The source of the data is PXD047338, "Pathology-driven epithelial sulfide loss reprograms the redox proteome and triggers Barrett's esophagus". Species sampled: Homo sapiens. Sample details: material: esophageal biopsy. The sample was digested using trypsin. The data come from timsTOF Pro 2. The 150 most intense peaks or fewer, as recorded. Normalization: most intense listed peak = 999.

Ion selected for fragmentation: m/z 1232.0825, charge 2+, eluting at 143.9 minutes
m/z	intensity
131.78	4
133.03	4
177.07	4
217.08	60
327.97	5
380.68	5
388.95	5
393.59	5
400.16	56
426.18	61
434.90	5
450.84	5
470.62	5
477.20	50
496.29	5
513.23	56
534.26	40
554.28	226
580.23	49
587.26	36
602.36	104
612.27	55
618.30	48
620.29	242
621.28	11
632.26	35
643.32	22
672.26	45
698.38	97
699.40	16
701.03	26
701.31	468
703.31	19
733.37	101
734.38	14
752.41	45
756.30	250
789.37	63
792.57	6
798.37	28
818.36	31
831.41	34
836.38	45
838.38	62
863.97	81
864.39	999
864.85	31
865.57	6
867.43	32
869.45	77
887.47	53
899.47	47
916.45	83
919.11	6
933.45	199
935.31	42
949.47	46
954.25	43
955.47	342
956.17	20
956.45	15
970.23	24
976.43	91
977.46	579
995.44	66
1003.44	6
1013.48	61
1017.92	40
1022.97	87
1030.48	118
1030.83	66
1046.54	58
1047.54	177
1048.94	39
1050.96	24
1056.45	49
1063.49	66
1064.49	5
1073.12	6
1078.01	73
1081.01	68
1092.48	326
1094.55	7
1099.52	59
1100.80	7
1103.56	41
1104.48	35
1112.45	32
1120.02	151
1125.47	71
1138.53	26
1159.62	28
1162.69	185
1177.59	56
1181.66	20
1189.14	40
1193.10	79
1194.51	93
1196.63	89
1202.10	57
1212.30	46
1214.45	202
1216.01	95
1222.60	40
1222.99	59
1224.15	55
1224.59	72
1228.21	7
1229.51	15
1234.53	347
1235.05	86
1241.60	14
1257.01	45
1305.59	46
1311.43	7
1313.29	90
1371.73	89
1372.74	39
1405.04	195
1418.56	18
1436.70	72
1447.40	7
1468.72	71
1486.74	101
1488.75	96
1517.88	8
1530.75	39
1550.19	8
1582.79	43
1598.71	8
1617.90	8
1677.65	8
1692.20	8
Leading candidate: (-17.03)-QILSEM(+15.99)YIDPDLLAELSEEQK
Estimated confidence: 99%
Could also be: none
Modified residues: cyclisation to pyroglutamate on the N-terminus and oxidation on M6
Formula: C108H171N23O40S
Calculated mass: 2462.1774 Da
Precursor error: -11.0 ppm
Explained intensity: 42%
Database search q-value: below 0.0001
Source protein: SH2 domain-containing protein 4A (SH2D4A, Q9H788)
Protein positions: 4-24
Residues the ladder does not order: Q1-I2, S4-E5, P10-D11, A14-E15, S17-K21
Annotated peaks:
217.08,internal SE
554.28,b5
620.29,y5
701.31,b6
733.37,y6
734.38,y6 isotope
864.39,b7
933.45,y8
949.47,a8
955.47,y16++
977.46,b8
1046.54,y9
1063.49,y18++
1092.48,b9
1120.02,y19++
1159.62,y10
1468.72,y13-H2O
1486.74,y13
1530.75,b13
1582.79,y14-NH3